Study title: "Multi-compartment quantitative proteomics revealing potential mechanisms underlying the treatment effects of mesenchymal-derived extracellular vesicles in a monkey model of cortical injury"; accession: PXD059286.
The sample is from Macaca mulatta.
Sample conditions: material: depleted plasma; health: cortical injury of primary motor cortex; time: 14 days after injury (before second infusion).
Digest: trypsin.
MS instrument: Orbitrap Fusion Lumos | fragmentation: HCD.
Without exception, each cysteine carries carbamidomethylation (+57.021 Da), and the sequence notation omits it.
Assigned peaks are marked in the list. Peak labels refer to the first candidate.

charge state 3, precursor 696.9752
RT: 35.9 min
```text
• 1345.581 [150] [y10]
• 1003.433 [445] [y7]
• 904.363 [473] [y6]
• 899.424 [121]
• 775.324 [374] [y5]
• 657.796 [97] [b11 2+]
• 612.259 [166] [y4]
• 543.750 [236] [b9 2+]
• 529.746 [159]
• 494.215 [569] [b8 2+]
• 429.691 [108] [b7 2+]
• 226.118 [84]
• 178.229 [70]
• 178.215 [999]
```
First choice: KEEYGHNEVVEYYCNR [probable, 90%]
Molecular formula: C90H129N25O31S | Calculated mass: 2087.9007 Da | Error: +1.5 ppm | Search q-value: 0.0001 | Order taken from the database: K1-H6, Y13-R16